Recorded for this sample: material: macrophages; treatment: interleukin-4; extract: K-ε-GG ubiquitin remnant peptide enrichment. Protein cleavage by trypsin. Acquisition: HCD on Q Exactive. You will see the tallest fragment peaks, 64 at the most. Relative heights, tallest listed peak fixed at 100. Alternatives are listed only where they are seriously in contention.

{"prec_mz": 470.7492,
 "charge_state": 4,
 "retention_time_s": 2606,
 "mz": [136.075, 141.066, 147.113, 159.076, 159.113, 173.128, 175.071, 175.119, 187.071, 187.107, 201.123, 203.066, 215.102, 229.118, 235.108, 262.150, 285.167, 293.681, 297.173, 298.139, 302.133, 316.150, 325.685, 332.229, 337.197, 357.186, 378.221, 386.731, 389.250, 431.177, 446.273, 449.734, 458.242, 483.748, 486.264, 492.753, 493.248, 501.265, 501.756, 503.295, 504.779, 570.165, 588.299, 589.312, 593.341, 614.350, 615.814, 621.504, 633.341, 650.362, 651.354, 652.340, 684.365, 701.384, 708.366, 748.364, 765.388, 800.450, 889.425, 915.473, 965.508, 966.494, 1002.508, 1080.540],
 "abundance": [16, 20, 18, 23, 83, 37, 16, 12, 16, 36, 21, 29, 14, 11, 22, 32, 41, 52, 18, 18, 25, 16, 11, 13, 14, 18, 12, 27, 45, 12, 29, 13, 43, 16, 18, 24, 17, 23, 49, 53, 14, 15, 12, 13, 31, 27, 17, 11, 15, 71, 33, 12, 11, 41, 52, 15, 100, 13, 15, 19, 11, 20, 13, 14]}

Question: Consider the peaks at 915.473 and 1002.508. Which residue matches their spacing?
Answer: For a gap of 87.035, the match is serine (S), with residue mass 87.032.

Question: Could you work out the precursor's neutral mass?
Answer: 1878.968 Da, obtained as 4 × (m/z − 1.00728).

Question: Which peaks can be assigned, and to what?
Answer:
ion	m/z
y1 +K	147.113
y2 +K(+114.04)	389.250
y3 +N	503.295
y4 +F	650.362
y4²⁺	325.685
y5 +D	765.388
y7 +SL	965.508
y8 +D	1080.540
b4	501.265
b5 +I	614.350
b6 +S	701.384
b7 +V	800.450
b8 +D	915.473
b8²⁺	458.242
b9 +S	1002.508
b9²⁺	501.756
b11²⁺ +LD	615.814
y3-NH3	486.264
y4-NH3	633.341
y5-NH3	748.364
b8-NH3²⁺	449.734
b9-H2O²⁺	492.753
b9-NH3²⁺	493.248
internal SV-CO	159.113
internal IS-CO	173.128
internal DS-CO	175.071
internal SV	187.107
internal IS	201.123
internal DS	203.066
internal VD	215.102
internal LD	229.118
internal DSL-H2O	298.139
internal SVD	302.133
internal DSL	316.150
internal NK(+114.04)	357.186
internal DSLD	431.177

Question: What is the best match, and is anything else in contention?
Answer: KKDEISVDSLDFNK(+114.04)K
P(correct): 99%

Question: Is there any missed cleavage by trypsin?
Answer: The sequence shows 2: after K1 and K2.

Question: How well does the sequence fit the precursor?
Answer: Calculation gives m/z 470.7495, hence an error of -0.5 ppm.